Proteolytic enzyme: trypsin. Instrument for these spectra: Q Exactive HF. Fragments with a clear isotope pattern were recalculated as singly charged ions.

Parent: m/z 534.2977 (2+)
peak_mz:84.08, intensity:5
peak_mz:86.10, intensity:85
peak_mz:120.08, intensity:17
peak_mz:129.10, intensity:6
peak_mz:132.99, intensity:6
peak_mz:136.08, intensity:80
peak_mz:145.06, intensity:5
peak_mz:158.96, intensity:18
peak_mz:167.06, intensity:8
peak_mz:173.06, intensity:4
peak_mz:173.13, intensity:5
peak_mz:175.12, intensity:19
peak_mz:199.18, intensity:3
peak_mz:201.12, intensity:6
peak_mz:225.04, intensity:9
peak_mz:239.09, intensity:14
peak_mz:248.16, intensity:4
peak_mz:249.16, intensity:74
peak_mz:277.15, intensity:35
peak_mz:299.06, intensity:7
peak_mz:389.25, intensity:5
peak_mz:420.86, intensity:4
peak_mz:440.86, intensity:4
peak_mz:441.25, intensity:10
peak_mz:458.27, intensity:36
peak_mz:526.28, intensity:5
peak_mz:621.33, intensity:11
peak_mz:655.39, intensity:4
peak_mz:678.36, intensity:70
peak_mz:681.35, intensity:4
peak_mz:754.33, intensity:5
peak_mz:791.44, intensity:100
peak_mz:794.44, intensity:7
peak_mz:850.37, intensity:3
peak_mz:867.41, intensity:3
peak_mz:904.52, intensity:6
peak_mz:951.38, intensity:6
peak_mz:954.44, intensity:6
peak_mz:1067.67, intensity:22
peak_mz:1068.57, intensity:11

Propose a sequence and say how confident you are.
YLLGYPSVR
Chance of being right: 0.99

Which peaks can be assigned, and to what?
y1 175.12, y4 458.27, y5 621.33, y6 678.36, y7 791.44, y8 904.52, b2 277.15, y4-NH3 441.25, a2 249.16, immonium L/I 86.10, immonium Y 136.08